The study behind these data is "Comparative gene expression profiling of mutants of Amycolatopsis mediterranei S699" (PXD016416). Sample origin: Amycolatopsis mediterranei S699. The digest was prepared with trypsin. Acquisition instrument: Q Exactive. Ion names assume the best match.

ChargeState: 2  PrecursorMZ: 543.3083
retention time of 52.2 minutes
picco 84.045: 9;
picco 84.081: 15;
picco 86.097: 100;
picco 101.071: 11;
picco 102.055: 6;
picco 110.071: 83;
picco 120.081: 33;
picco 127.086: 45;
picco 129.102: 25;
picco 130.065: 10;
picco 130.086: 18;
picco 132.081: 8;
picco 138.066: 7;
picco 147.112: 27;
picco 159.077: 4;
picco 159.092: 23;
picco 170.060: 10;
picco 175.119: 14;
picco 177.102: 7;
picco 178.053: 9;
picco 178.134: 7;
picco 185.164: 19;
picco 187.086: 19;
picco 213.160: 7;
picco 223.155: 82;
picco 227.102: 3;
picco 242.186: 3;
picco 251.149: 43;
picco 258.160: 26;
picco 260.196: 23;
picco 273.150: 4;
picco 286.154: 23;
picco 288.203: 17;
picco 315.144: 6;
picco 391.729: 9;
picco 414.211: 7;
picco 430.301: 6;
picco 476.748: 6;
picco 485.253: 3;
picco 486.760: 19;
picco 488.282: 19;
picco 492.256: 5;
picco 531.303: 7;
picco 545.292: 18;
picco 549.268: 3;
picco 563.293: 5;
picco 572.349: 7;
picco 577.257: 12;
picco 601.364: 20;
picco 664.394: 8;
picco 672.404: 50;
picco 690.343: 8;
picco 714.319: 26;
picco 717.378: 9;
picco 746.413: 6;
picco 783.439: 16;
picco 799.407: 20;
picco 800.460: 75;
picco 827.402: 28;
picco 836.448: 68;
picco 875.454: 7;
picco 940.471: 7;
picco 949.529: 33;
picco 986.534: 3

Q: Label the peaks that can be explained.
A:
y1	175.119
y2	288.203
y4	488.282
y5	601.364
y6	672.404
y7	800.460
y8	986.534
b2	286.154
b3	414.211
b4	485.253
y7-NH3	783.439
y7-H2O 2+	391.729
a2	258.160
immonium E-H2O	84.045
immonium L/I	86.097
immonium Q	101.071
immonium E	102.055
immonium W	159.092

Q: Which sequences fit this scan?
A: VWQAIAEIR - high

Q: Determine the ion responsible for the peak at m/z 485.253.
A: The peak at m/z 485.253 is b4: the first 4 residues (VWQA), charge 1+.